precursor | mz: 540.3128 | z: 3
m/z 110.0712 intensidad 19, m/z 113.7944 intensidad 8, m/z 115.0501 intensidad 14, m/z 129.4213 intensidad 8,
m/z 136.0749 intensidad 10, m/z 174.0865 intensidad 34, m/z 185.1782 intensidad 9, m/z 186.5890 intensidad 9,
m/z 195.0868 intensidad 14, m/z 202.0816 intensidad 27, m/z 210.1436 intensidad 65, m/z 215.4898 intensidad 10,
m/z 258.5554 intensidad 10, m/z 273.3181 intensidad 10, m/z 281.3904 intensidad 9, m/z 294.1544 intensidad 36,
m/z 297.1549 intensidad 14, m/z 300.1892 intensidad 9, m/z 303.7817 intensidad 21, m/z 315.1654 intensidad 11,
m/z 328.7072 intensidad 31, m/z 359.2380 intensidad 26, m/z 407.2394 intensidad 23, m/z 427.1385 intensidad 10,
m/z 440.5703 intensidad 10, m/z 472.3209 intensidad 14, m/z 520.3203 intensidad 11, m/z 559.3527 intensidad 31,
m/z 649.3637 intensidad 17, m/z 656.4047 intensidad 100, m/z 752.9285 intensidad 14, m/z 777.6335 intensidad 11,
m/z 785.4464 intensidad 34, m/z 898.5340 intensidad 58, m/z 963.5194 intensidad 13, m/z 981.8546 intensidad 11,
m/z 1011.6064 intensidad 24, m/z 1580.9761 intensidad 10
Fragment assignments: 359.2380: y3, 472.3209: y4, 656.4047: y6, 328.7072: y6²⁺, 785.4464: y7, 898.5340: y8, 1011.6064: y9, 202.0816: b2, 315.1654: b3, 963.5194: b9, 297.1549: b3-H2O, 174.0865: a2, 195.0868: GH internal, 294.1544: VGH internal, 300.1892: SIV internal, 407.2394: IVGH internal, 110.0712: immonium H
Call: NSIVGHILEP[Oxidation]AIIAR (50%)
Measured neutral mass: 1617.917 Da

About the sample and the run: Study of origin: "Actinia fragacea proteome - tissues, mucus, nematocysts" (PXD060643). Species of origin: Actinia fragacea. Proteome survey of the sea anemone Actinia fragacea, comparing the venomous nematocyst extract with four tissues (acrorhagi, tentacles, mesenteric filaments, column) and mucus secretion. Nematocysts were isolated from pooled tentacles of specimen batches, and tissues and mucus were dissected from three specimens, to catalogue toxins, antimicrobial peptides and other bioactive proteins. Digestion enzyme: trypsin. Fragment spectra were generated by HCD and measured on Q Exactive HF.